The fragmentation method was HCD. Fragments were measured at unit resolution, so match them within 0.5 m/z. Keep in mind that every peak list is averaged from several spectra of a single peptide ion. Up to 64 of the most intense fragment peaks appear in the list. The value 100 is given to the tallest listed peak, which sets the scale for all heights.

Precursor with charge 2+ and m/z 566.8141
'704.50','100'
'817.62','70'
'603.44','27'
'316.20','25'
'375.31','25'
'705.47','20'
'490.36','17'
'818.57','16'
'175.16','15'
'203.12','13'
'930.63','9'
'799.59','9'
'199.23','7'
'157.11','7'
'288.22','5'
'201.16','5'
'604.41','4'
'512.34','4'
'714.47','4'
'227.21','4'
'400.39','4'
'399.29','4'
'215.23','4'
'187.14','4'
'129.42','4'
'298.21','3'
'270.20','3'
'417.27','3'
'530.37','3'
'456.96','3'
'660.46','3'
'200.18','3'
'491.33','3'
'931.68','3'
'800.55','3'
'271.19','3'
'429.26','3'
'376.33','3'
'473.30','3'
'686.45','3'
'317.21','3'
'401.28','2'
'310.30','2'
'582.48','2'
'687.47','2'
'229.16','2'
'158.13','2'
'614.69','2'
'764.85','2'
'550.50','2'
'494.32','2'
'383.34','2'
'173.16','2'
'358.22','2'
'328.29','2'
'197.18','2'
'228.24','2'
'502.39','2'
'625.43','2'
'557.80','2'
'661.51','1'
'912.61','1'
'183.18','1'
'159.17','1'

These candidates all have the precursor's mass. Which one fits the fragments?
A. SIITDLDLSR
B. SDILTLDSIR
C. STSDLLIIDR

Option B: SDILTLDSIR.

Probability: 99%
Assignments:
* 375.31 = y3
* 490.36 = y4
* 603.44 = y5
* 704.50 = y6
* 817.62 = y7
* 930.63 = y8
* 203.12 = b2
* 316.20 = b3
* 429.26 = b4
* 530.37 = b5
* 157.11 = y1-18
* 270.20 = y2-18
* 473.30 = y4-17
* 686.45 = y6-18
* 799.59 = y7-18
* 912.61 = y8-18
* 298.21 = b3-18
* 512.34 = b5-18
* 625.43 = b6-18
* 175.16 = y1 or a2
* 376.33 = y3+i
* 491.33 = y4+i
* 604.41 = y5+i
* 705.47 = y6+i
* 818.57 = y7+i
* 931.68 = y8+i